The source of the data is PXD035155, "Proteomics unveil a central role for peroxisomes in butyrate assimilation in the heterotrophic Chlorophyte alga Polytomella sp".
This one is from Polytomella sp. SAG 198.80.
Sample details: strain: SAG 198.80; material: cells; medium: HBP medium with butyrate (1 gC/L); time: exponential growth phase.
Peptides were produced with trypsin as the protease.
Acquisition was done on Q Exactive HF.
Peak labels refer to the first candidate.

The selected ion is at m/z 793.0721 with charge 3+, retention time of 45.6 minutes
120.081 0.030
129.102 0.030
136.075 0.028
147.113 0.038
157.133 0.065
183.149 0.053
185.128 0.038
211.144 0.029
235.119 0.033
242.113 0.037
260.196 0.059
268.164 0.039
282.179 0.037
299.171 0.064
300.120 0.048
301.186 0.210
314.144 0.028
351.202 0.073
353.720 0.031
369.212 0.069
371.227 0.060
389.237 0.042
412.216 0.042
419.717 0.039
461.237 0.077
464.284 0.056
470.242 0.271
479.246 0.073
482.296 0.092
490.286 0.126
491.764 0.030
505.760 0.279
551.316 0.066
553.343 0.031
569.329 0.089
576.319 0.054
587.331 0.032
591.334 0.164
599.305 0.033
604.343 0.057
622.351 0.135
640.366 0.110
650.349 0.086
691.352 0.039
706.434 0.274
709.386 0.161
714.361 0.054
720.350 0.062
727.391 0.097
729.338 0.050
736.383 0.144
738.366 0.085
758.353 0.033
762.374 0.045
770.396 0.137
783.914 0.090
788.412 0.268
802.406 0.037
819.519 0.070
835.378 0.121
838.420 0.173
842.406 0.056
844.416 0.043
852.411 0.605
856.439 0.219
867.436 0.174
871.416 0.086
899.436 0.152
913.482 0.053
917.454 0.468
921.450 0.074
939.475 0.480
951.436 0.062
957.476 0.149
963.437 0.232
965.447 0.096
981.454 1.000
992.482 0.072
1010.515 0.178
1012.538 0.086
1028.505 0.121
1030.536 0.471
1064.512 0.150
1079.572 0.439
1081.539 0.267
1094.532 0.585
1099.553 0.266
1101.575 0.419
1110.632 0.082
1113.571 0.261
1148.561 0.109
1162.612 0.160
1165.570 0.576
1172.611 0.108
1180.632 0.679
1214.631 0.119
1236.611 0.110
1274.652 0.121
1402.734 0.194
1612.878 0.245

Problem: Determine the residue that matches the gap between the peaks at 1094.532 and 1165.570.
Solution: Taking the difference yields 71.038, in agreement with alanine (A), residue mass 71.037.

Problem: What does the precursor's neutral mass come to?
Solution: By the relation M = (m/z − 1.00728) × 3, M is 2376.194 Da.

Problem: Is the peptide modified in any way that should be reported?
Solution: Yes, the peptide bears oxidation on M18.

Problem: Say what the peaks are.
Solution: 147.113 is y1 +K, 260.196 is y2 +L, 389.237 is y3 +E, 490.286 is y4 +T, 591.334 is y5 +T, 738.366 is y6 +M[Oxidation], 852.411 is y7 +N, 981.454 is y8 +E, 1094.532 is y9 +L, 1165.570 is y10 +A, 1236.611 is y11 +A, 185.128 is b2 +AL, 282.179 is b3 +P, 129.102 is y1-H2O, 371.227 is y3-H2O, 788.412 is y7-CH4SO, 835.378 is y7-NH3, 917.454 is y8-CH4SO, 963.437 is y8-H2O, 1030.536 is y9-CH4SO, 1101.575 is y10-CH4SO, 1172.611 is y11-CH4SO, 157.133 is a2, 268.164 is internal PLG, 369.212 is internal PLGT, 482.296 is internal PLGTL, 569.329 is internal PLGTLS

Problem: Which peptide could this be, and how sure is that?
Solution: ALPLGTLSASETAALENM[Oxidation]TTELK [strong]; else ALPLGTSLASETAALENM[Oxidation]TTELK [very weak]
The order of two neighbouring residues is in doubt.

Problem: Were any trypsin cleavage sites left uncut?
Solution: No site was missed.

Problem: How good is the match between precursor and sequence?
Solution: The error is -6.3 ppm relative to the theoretical m/z of 793.0771.